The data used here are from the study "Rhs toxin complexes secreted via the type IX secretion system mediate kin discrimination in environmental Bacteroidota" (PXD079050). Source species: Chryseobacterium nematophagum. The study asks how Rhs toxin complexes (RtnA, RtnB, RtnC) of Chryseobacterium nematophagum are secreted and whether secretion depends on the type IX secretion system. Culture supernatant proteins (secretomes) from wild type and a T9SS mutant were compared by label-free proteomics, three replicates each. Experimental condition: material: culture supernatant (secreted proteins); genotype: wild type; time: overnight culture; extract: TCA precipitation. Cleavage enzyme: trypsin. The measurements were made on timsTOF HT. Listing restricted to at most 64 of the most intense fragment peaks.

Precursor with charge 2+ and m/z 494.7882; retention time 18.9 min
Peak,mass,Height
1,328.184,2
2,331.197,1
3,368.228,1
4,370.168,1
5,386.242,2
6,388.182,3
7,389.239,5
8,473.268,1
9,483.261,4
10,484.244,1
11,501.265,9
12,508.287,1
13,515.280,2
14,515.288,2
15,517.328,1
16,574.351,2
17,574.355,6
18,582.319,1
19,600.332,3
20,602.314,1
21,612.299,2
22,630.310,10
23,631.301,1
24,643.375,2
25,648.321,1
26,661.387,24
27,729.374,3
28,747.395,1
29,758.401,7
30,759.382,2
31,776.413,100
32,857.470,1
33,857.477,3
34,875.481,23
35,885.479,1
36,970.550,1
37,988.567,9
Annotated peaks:
ion	m/z
y3 +LEK	389.239
y5 +GK	574.355
y6 +S	661.387
y6 2+	331.197
y7 +N[+0.9840]	776.413
y8 +V	875.481
b3 +LVN[+0.9840]	328.184
b6 +SGK	600.332
y6-H2O	643.375
y7-H2O	758.401
y7-NH3	759.382
y8-H2O	857.470
b6-H2O	582.319
precursor	988.567
internal SGKL	386.242
internal N[+0.9840]SGK	388.182
ID: LVN[+0.9840]SGKLEK
Conf.: 0.99
PTMs: deamidation on N3
Chemical formula: C43H77N11O15
Theoretical neutral mass: 987.5601 Da
Precursor mass error: +1.8 ppm
Cleavages seen: 5 of 8
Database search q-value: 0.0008
Organism: Chryseobacterium nematophagum
Measured neutral mass: 987.562 Da
Stretches of unproven order: G5-K6, L7-K9